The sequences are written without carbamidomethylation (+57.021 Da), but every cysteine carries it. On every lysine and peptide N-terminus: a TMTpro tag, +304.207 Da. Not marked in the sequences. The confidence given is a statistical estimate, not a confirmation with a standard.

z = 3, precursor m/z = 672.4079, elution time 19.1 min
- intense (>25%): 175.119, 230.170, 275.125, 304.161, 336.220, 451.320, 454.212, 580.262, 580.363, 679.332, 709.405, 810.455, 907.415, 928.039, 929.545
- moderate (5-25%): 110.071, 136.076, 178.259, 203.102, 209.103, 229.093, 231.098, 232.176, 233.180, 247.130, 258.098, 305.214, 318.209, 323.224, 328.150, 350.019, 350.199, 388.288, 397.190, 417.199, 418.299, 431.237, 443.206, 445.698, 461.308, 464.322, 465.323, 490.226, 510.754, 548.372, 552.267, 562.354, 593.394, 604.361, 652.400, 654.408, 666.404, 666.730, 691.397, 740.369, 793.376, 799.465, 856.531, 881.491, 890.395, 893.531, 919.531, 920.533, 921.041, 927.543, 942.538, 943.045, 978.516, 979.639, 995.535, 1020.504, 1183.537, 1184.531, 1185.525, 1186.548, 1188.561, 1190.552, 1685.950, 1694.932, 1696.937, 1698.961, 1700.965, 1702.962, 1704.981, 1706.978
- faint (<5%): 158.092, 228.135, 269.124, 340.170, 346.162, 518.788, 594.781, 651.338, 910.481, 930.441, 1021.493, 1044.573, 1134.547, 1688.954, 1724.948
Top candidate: IKENKGEER
Confidence: 0.90
Molecular formula: C69[13C]21H154N18[15N]6O26 | Calculated mass: 2014.1993 Da | Matched intensity: 11% | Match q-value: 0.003 | Protein match: Hexokinase-2 (Hk2, O08528) | Residues: 397-405 | Protein's organism: Mus musculus | Measured neutral mass: 2014.202 Da
Peak assignments:
158.092: y1-NH3+
175.119: y1+
304.161: y2+
305.214: whole tag
418.299: b1+
490.226: y4+
518.788: y6++
666.404: parent-H2O+++
666.730: parent-NH3+++
799.465: y8++
856.531: b7++
921.041: b8++
979.639: b3+

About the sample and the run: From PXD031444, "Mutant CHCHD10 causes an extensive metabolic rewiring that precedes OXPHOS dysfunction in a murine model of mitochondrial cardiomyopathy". The analysed material came from Mus musculus. Sample conditions: material: heart. Cleavage enzyme: trypsin. MS instrument: Orbitrap Fusion Lumos | fragmentation: HCD.